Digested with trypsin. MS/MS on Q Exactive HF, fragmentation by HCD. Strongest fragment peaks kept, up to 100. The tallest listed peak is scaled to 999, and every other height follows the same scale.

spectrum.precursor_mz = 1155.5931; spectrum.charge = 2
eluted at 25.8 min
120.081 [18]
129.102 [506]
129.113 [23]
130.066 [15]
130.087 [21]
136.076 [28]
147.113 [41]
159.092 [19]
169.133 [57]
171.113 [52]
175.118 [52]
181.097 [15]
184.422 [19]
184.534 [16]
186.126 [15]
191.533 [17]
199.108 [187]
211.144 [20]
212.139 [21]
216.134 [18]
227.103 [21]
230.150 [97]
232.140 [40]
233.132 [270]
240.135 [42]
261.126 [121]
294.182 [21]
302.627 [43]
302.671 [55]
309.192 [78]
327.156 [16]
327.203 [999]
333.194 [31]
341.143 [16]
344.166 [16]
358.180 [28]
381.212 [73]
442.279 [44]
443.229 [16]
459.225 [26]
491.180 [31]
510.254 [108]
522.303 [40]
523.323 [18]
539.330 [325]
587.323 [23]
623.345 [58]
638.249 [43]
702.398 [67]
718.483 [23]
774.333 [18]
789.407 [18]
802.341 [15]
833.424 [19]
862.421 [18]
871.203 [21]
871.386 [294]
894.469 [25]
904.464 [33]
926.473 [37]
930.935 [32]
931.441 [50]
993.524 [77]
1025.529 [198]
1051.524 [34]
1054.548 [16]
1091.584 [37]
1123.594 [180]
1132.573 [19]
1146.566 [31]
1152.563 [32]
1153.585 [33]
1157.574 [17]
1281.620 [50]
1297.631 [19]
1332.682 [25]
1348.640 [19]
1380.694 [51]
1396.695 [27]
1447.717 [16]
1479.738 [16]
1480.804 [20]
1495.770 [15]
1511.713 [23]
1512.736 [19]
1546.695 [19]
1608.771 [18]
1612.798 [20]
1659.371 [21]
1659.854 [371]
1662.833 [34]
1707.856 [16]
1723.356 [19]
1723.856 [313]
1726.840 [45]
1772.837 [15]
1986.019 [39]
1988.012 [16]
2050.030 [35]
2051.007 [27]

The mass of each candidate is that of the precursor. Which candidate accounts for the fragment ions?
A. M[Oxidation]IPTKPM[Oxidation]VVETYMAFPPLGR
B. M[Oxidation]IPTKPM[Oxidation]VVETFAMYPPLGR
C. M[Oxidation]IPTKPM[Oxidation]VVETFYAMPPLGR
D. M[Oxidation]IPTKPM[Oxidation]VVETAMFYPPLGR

Answer: B

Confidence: 99%
Fragment ions:
* 120.081 = imm(F)
* 129.113 = imm(R)
* 136.076 = imm(Y)
* 175.118 = y1+
* 232.140 = y2+
* 233.132 = a2+
* 261.126 = b2+
* 294.182 = b3-CH4SO+
* 309.192 = int PTK-H2O
* 327.203 = int PTK
* 344.166 = int PM[Oxidation]V
* 358.180 = b3+
* 442.279 = y4+
* 443.229 = int PM[Oxidation]VV
* 459.225 = b4+
* 522.303 = y5-NH3+
* 523.323 = b5-CH4SO+
* 539.330 = y5+
* 587.323 = b5+
* 702.398 = y6+
* 833.424 = y7+
* 862.421 = y15++
* 904.464 = y8+
* 926.473 = y16++
* 993.524 = y18-CH4SO++
* 1025.529 = y18++
* 1051.524 = y9+
* 1146.566 = parent-H2O++
* 1281.620 = y11+
* 1380.694 = y12+
* 1479.738 = y13+
* 1608.771 = b14+
* 1659.854 = y15-CH4SO+
* 1723.856 = y15+
* 2050.030 = y18+